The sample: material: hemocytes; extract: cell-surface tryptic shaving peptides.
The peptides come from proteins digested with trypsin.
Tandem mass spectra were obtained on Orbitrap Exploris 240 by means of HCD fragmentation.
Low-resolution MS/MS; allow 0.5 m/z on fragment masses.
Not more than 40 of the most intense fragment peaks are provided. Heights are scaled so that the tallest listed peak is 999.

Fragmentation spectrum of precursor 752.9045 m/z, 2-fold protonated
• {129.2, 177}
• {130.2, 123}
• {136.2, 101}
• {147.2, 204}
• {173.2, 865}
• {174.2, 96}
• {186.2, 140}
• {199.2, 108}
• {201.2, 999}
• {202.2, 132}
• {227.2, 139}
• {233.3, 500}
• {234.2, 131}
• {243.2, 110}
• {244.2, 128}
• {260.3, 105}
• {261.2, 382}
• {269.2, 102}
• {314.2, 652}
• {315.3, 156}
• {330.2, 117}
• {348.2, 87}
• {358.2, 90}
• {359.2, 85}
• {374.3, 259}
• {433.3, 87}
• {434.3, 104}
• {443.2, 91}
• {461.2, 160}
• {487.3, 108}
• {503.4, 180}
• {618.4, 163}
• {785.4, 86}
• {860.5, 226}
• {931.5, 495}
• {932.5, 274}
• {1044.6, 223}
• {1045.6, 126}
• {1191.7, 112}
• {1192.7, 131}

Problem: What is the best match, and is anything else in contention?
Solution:
1) SIIFIANQDENIK [very strong, 98%]

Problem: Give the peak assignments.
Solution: y1-H2O+ = 129.2 | y1+ = 147.2 | a2+ = 173.2 | b2+ = 201.2 | y2-NH3+ = 243.2 | y2+ = 260.3 | b3+ = 314.2 | y3+ = 374.3 | a4+ = 433.3 | b4-H2O+ = 443.2 | b4+ = 461.2 | y4+ = 503.4 | y5+ = 618.4 | y7+ = 860.5 | y8+ = 931.5 | y8+ 13C = 932.5 | y9+ = 1044.6 | y9+ 13C = 1045.6 | y10+ = 1191.7

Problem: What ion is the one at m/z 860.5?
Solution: m/z 860.5, ion y7+, the last 7 residues (NQDENIK), charge 1+.

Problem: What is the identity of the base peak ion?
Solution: It is b2+ at m/z 201.2: the first 2 residues (SI), charge 1+.

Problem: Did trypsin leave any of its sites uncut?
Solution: It has none.

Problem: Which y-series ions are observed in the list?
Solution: y1, y2, y3, y4, y5, y7, y8, y9 and y10.